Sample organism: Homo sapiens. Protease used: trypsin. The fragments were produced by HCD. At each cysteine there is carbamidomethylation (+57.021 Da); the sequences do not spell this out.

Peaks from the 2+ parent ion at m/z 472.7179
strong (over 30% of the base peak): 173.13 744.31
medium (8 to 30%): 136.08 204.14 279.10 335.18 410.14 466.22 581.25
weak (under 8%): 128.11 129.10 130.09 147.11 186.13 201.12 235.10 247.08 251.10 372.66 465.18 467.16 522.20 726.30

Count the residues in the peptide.
Length: 8 residues.

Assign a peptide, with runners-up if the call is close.
SIYDMMGK [0.99]

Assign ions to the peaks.
m/z 147.11: y1
m/z 204.14: y2
m/z 335.18: y3
m/z 466.22: y4
m/z 581.25: y5
m/z 744.31: y6
m/z 372.66: y6 2+
m/z 201.12: b2
m/z 129.10: y1-H2O
m/z 130.09: y1-NH3
m/z 186.13: y2-H2O
m/z 726.30: y6-H2O
m/z 173.13: a2
m/z 247.08: int(DM)
m/z 251.10: int(YD-CO)
m/z 279.10: int(YD)
m/z 410.14: int(YDM)
m/z 136.08: immonium Y

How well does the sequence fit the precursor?
The calculated m/z is 472.7144, so the error is +7.3 ppm.

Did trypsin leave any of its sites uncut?
The peptide contains none.

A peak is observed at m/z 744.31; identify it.
The peak at m/z 744.31 is the ion y6, which here means the last 6 residues (YDMMGK), charge 1+.